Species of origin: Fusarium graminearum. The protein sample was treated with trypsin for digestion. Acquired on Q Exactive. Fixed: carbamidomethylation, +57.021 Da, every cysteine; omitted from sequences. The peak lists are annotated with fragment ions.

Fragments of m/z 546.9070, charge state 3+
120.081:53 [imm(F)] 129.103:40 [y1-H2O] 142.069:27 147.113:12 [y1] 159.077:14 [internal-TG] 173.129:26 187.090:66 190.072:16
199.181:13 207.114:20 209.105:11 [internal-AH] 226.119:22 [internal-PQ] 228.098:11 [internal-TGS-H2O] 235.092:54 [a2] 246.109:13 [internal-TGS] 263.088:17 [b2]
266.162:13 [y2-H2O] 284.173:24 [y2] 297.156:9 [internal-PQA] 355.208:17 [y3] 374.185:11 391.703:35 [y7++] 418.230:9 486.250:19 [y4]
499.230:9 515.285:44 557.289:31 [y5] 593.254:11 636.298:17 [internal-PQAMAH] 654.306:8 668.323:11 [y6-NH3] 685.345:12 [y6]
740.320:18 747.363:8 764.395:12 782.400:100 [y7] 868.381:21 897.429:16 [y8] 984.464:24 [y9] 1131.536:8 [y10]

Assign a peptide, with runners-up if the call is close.
- MMTGSFSDPQAMAHK 99%